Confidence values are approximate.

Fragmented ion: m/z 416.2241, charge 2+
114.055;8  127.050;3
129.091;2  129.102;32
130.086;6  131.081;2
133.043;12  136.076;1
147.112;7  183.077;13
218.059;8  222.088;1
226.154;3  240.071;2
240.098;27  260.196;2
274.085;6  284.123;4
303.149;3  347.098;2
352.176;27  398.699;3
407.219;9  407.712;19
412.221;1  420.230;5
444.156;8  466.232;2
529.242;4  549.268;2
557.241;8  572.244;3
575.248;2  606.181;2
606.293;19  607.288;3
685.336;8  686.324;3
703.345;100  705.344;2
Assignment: KPGEC(cam)LK (99%)
Modified residues: carbamidomethylation on C5 | Chemical formula: C35H62N10O11S | Monoisotopic mass: 830.4320 Da | Precursor error: +1.9 ppm | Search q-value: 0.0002 | From protein: Galectin-1 (Lgals1, P16045) | Protein positions: 13-19 | Organism: Mus musculus | Peptide ends: one end was not made by the enzyme | Residues whose order the peaks leave open: none
Peaks accounted for:
114.055;8(n/a)  127.050;3(n/a)
129.091;2(n/a)  129.102;32(y1-H2O)
130.086;6(y1-NH3)  131.081;2(n/a)
133.043;12(C(cam) immonium)  136.076;1(n/a)
147.112;7(y1)  183.077;13(n/a)
218.059;8(n/a)  222.088;1(n/a)
226.154;3(b2)  240.071;2(n/a)
240.098;27(n/a)  260.196;2(y2)
274.085;6(n/a)  284.123;4(internal PGE)
303.149;3(n/a)  347.098;2(n/a)
352.176;27(y6++)  398.699;3(n/a)
407.219;9(parent-H2O++)  407.712;19(parent-NH3++)
412.221;1(b4)  420.230;5(y3)
444.156;8(internal PGEC(cam))  466.232;2(n/a)
529.242;4(n/a)  549.268;2(y4)
557.241;8(internal PGEC(cam)L)  572.244;3(b5)
575.248;2(n/a)  606.181;2(n/a)
606.293;19(y5)  607.288;3(n/a)
685.336;8(b6)  686.324;3(y6-NH3)
703.345;100(y6)  705.344;2(n/a)

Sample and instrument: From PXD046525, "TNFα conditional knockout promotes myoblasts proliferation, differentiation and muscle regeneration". Sampled organism(s): Mus musculus. Experimental condition: material: primary myoblasts; genotype: floxed control (Tnf flox); time: 2 days differentiation; extract: cytoplasmic protein fraction. Digestion enzyme: trypsin. Spectra from Orbitrap Exploris 480, fragmentation method HCD.